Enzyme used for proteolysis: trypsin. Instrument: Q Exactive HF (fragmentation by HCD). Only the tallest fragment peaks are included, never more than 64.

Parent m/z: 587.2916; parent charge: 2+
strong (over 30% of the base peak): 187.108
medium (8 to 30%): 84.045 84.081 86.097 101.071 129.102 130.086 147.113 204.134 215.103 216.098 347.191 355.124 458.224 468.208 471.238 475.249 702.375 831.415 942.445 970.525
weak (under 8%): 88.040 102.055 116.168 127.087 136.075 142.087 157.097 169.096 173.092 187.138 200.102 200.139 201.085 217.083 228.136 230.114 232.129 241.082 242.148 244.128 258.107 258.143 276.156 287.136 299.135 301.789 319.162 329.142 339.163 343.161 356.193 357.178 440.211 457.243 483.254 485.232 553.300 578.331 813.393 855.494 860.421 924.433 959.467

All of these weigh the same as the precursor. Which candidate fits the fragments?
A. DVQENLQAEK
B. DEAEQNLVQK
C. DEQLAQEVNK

Result: A, DVQENLQAEK. b and y ion matches: 9 for A, 1 for B and 1 for C.

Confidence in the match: near certain, 99%
Ions assigned: y1 147.113, y2 276.156, y3 347.191, y4 475.249, y6 702.375, y7 831.415, y8 959.467, b2 215.103, b3 343.161, y1-H2O 129.102, y1-NH3 130.086, y2-H2O 258.143, y4-H2O 457.243, y4-NH3 458.224, y8-NH3 942.445, y8-H2O 2+ 471.238, a1 88.040, a2 187.108, int AE-CO 173.092, int QA 200.102, int AE 201.085, int QE-CO 230.114, int LQ 242.148, int QE 258.107, int QAE 329.142, int VQE-H2O 339.163, int NLQ 356.193, int VQE 357.178, int QENL 485.232, imm E-H2O 84.045, imm K-NH3 84.081, imm L/I 86.097, imm Q 101.071, imm E 102.055